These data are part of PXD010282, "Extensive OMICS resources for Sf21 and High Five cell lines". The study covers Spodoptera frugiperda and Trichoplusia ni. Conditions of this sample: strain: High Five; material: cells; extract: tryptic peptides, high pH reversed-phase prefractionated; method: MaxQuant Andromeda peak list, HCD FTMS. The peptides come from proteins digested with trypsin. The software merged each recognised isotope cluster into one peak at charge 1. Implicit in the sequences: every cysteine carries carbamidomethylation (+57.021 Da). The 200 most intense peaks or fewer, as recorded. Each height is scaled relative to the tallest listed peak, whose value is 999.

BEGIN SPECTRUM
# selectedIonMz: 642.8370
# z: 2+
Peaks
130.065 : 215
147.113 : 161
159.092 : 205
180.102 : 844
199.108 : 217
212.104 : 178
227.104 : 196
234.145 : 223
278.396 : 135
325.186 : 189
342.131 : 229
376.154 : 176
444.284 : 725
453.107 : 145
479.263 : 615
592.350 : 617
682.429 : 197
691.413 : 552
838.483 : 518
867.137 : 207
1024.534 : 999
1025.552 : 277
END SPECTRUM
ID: LM[+15.9949]DAFVLGQFK
Conf.: 99%
Chemical formula: C60H93N13O16S
Monoisotopic mass: 1283.6584 Da
Explained intensity: 34%
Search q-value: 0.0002
Residues the ladder does not order: L1-D3, G8-F10
Assigned peaks: 147.113 y1, 479.263 y4, 592.350 y5, 691.413 y6, 838.483 y7, 376.154 b3